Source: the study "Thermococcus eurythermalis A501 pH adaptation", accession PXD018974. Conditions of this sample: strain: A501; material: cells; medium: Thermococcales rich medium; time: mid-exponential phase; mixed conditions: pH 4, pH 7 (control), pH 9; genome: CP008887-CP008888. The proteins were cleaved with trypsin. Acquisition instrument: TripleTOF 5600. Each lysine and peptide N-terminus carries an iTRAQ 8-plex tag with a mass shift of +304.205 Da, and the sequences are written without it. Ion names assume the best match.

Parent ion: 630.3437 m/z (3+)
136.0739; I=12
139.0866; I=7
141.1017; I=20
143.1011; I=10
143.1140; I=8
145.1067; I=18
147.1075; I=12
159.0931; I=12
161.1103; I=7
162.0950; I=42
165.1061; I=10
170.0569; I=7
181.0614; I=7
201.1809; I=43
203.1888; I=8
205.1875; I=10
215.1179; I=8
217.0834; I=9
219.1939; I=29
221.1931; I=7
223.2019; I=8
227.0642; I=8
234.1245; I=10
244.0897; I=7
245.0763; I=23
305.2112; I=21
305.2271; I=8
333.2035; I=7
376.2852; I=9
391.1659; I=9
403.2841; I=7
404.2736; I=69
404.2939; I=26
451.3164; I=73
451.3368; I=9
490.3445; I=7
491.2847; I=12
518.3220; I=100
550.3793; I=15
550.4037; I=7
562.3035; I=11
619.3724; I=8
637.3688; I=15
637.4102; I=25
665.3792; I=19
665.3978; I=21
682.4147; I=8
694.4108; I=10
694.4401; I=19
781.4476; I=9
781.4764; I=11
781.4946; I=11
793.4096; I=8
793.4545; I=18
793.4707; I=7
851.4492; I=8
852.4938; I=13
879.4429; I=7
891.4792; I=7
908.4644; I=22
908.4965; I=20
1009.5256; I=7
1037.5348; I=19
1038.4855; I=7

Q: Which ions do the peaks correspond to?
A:
518.3220 → b2
451.3164 → y1
404.2736 → b1
637.4102 → y3
245.0763 → int. DE
908.4644 → b5
665.3978 → b3
305.2112 → intact tag
694.4401 → y4
1037.5348 → b6
793.4545 → b4
550.3793 → y2
852.4938 → y6
491.2847 → y7(2+)
781.4764 → y5
217.0834 → int. DE-CO
391.1659 → int. FQD
376.2852 → a1
227.0642 → int. DE-H2O
244.0897 → int. QD
1009.5256 → a6
490.3445 → a2
891.4792 → b5-NH3

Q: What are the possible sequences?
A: VNFQDEASGSVK, high

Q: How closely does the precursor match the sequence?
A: The calculated m/z is 630.3457, so the error is -3.1 ppm.

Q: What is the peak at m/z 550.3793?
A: The peak at m/z 550.3793 is y2: the last 2 residues (VK), charge 1+.